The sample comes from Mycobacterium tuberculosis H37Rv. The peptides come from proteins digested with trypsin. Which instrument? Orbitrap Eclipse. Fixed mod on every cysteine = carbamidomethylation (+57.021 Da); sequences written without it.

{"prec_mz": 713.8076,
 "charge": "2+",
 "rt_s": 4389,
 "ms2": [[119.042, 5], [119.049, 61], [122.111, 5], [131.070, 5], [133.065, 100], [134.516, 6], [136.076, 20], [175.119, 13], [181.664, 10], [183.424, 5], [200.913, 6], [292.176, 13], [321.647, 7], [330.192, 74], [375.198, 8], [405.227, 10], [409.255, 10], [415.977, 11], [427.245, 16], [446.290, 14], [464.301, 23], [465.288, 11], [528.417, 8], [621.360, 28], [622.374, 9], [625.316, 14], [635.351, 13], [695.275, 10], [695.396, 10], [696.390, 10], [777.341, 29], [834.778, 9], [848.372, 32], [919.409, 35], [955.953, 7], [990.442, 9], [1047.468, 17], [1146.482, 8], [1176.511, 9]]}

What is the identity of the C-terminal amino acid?
Residue: arginine (R).

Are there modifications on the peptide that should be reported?
No, none.

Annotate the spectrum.
  136.076 imm Y
  175.119 y1+
  375.198 y3+
  777.341 y7+
  848.372 y8+
  919.409 y9+
  990.442 y10+
  1047.468 y11+
  1176.511 y12+

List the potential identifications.
* YSEGAAAGTEDAER | almost certain, 99%

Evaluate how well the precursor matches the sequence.
From the calculated m/z, 713.8077, an error of -0.1 ppm follows.